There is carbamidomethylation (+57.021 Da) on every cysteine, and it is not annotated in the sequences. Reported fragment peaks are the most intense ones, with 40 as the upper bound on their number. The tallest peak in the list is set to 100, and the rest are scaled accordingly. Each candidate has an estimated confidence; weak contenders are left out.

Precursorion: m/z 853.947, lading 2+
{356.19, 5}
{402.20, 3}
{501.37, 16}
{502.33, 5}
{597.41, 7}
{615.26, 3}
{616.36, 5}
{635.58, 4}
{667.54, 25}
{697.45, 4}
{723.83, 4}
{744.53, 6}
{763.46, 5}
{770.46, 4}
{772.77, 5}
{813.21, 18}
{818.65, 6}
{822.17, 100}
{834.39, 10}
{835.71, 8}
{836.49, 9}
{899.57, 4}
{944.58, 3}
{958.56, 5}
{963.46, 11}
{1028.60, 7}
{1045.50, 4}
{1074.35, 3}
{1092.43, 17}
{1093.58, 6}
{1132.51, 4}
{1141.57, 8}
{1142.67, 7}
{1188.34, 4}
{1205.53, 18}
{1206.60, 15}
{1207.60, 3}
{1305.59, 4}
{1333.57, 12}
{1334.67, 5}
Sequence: YPIKLEEAM[Oxidation]DVLNR, confident
Mods: oxidation on M9; Formula: C75H123N19O24S; Monoisotopic mass: 1705.8709 Da; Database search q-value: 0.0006; Source protein: Inosine-5'-monophosphate dehydrogenase (P50098); Residues: 184-197; Observed mass: 1705.879 Da
Peak assignments:
| m/z | ion |
|---|---|
| 402.20 | y3 |
| 501.37 | y4 |
| 616.36 | y5 |
| 763.46 | y6 |
| 834.39 | y7 |
| 963.46 | y8 |
| 1092.43 | y9 |
| 1205.53 | y10 |
| 1333.57 | y11 |
| 667.54 | y11 2+ |
| 723.83 | y12 2+ |
| 502.33 | b4 |
| 615.26 | b5 |
| 744.53 | b6 |
| 944.58 | b8 |
| 1206.60 | b10 |
| 1305.59 | b11 |
| 356.19 | b3-H2O |
| 597.41 | b5-H2O |
| 1093.58 | y9 iso1 |
| 1207.60 | b10 iso1 |
| 1334.67 | y11 iso1 |

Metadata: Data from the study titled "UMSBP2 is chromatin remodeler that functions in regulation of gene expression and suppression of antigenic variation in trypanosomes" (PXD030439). Material from Trypanosoma brucei was analysed. Cell lysate passed over TbUMSBP2 affinity column; high-salt eluates separated by SDS-PAGE, bands excised and trypsin-digested; peptides analysed by LC-MS/MS on LTQ Orbitrap. The sample: material: cell lysate; treatment: affinity pull-down with TbUMSBP2 bait; extract: high-salt eluate, SDS-PAGE gel band, tryptic digest. Digestion of the proteins employed trypsin. Mass spectrometer LTQ Orbitrap, fragmentation CID. Fragments were measured at unit resolution, so match them within 0.5 m/z.